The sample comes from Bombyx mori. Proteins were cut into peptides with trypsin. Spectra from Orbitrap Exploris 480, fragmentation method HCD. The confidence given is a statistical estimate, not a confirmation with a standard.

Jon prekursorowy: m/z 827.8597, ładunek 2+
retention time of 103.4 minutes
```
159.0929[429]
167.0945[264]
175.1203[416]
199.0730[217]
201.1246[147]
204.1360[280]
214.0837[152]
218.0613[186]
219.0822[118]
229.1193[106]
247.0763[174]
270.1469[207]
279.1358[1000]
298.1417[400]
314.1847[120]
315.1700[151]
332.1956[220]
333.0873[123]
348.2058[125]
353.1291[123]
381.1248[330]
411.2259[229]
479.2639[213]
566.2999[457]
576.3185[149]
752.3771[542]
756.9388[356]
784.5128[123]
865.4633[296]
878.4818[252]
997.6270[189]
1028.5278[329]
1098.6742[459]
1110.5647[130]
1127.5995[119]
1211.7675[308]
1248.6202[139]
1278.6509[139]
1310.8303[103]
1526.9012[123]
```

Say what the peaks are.
204.1360 is y2, 332.1956 is y3, 479.2639 is y4, 566.2999 is y5, 752.3771 is y6, 865.4633 is y7, 1028.5278 is y8, 1248.6202 is y10, 247.0763 is b2, 314.1847 is y3-H2O, 315.1700 is y3-NH3, 219.0822 is a2, 333.0873 is internal DC(cam)G, 381.1248 is internal C(cam)GY, 159.0929 is immonium W

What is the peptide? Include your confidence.
MDC(cam)GYYIWSFQGK (high, 99%)

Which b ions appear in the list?
b2.